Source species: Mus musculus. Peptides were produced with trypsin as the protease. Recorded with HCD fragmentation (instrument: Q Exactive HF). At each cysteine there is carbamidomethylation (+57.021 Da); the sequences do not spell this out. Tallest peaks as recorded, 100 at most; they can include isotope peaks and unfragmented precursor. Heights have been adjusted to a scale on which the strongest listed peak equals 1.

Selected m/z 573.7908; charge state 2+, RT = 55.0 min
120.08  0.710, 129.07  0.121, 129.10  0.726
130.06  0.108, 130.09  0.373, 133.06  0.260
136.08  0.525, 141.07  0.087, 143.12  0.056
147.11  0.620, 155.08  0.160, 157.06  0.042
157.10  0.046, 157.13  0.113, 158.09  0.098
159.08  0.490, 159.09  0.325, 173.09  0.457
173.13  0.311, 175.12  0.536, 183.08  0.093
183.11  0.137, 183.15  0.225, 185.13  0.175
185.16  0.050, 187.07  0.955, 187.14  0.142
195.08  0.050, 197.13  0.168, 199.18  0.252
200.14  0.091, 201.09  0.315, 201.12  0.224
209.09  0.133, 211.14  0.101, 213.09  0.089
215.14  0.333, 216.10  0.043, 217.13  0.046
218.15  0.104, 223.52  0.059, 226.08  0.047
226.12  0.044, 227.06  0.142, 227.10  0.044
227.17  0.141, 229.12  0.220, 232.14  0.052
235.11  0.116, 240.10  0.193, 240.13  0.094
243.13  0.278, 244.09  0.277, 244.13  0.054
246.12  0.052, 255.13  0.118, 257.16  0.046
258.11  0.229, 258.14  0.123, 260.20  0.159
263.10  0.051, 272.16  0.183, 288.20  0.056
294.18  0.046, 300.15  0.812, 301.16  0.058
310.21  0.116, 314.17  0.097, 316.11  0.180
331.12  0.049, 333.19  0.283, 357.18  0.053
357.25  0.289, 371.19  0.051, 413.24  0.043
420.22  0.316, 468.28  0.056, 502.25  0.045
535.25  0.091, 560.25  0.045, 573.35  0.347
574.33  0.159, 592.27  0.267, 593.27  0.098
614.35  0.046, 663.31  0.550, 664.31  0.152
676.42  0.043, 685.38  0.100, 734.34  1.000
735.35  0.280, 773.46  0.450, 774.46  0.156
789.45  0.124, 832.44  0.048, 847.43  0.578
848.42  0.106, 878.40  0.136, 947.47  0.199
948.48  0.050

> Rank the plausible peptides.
{"DALLAAGDSWK": "near certain, 99%"}

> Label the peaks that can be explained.
734.34 = y(7), 187.07 = b(2), 300.15 = b(3), 129.10 = y(1)-H2O, 147.11 = y(1), 847.43 = y(8), 663.31 = y(6), 159.08 = a(2), 130.09 = y(1)-NH3, 159.09 = Imm-W, 420.22 = y(3), 333.19 = y(2), 735.35 = y(7) 13C, 244.09 = int(AGD), 592.27 = y(5), 272.16 = a(3), 664.31 = y(6) 13C, 593.27 = y(5) 13C, 535.25 = y(4), 301.16 = b(3) 13C, 331.12 = int(AGDS)

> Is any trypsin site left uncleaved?
Missed cleavages: none.